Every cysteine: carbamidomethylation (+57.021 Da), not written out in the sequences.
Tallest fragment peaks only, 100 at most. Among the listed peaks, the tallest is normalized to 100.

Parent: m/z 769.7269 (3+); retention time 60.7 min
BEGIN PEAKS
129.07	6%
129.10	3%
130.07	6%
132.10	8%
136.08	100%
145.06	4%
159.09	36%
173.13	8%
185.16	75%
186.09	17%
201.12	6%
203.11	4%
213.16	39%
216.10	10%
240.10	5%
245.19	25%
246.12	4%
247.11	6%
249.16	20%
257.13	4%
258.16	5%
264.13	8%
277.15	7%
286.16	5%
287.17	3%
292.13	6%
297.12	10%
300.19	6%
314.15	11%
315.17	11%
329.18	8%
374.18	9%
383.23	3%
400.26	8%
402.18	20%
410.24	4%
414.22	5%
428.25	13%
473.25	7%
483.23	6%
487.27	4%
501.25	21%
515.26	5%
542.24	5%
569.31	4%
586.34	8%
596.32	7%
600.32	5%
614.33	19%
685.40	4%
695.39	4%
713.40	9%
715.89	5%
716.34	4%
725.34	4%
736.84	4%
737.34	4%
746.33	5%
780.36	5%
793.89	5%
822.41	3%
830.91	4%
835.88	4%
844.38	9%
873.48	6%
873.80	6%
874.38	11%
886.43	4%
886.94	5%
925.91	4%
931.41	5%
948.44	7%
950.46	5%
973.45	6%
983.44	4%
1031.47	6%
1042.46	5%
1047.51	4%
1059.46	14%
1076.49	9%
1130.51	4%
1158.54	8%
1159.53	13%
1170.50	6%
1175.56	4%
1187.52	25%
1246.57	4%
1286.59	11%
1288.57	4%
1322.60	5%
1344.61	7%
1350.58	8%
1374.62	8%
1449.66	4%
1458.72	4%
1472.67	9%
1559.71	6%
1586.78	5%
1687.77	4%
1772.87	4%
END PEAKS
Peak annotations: 132.10 -> y1, 245.19 -> y2, 213.16 -> b2, 300.19 -> b3, 428.25 -> b5, 614.33 -> b6, 713.40 -> b7, 1458.72 -> b14, 1586.78 -> b15, 793.89 -> b15^2, 822.41 -> b16^2, 886.43 -> b17^2, 950.46 -> b18^2, 410.24 -> b5-18, 596.32 -> b6-18, 695.39 -> b7-18, 185.16 -> a2, 400.26 -> a5, 586.34 -> a6, 685.40 -> a7, 216.10 -> int SGA, 314.15 -> int QGQ, 329.18 -> int LSGA, 402.18 -> int SGAW, 414.22 -> int GAWV, 136.08 -> imm Y, 159.09 -> imm W, 886.94 -> b17^2 isotope
Top hit: VLSGAWVGFEHAGFQGQQYIL
Confidence in the match: 99%
Mods: none
Explained intensity: 48%
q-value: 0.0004
Observed mass: 2306.159 Da
Peptide ends: one end was not made by the enzyme

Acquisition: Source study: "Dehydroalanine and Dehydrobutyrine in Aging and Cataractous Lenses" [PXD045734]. The sample was taken from Homo sapiens. Recorded for this sample: material: lens fiber cells; extract: urea-insoluble fraction; lens region: outer nucleus. Digestion protease: trypsin. Instrument: Q Exactive, HCD.